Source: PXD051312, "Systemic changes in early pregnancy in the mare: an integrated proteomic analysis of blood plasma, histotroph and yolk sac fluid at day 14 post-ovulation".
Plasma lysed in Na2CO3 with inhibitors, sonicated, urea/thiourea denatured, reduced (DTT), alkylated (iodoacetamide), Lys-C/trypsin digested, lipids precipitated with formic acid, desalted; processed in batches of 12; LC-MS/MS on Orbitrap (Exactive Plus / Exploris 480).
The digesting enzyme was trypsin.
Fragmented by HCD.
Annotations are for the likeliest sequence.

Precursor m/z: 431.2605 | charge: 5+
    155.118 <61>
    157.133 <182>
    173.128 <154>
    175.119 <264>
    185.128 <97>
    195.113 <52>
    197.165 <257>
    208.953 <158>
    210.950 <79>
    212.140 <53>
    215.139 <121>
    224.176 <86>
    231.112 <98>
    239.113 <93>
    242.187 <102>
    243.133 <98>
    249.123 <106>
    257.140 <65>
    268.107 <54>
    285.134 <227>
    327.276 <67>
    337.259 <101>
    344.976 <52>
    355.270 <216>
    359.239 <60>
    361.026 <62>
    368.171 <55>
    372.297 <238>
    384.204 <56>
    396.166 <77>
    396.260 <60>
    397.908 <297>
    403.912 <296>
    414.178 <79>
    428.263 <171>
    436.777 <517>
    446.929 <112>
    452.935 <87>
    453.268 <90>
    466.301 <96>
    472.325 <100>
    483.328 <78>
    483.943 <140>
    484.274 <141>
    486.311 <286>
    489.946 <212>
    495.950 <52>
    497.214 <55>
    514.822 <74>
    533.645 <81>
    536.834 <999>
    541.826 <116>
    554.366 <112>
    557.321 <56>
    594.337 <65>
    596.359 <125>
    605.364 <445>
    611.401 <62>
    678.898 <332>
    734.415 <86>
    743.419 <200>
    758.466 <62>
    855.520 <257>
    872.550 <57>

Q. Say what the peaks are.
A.
175.119 y1 +R
359.239 y3 +LA
472.325 y4 +L
872.550 y7 +PFR
436.777 y7(2+)
486.311 y8(2+) +V
536.834 y9(2+) +T
605.364 y10(2+) +H
403.912 y10(3+)
678.898 y11(2+) +F
452.935 y11(3+)
743.419 y12(2+) +E
495.950 y12(3+)
533.645 y13(3+) +L
557.321 y14(3+) +A
242.187 b2 +KI
355.270 b3 +L
483.328 b4 +Q
554.366 b5 +A
611.401 y5-NH3
758.466 y6-NH3
855.520 y7-NH3
428.263 y7-NH3(2+)
596.359 y10-H2O(2+)
734.415 y12-H2O(2+)
224.176 b2-H2O
337.259 b3-H2O
466.301 b4-NH3
327.276 a3
157.133 internal AL-CO
185.128 internal AL
215.139 internal LE-CO
239.113 internal HT
243.133 internal LE
257.140 internal FH-CO
285.134 internal FH
396.166 internal EFH-H2O
414.178 internal EFH
453.268 y11(3+)+i

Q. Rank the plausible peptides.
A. KILQALEFHTVPFRLLAR
How sure: 99%